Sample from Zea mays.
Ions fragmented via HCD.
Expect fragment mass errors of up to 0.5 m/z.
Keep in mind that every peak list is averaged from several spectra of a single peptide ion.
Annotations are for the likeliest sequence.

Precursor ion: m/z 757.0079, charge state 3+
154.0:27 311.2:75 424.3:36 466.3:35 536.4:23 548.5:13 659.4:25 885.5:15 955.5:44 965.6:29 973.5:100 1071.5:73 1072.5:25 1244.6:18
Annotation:
885.5,y7+
1244.6,y11+
965.6,y18++
955.5,y8-NH3+
Putative IDs:
- AST(+79.97)PSDIATTSANSQNQDPKR (prob. 0.30)
- AS(+79.97)TPSDIATTSANSQNQDPKR (prob. 0.15)
- ASTPS(+79.97)DIATTSANSQNQDPKR (prob. 0.05)
These differ only in where the modification sits.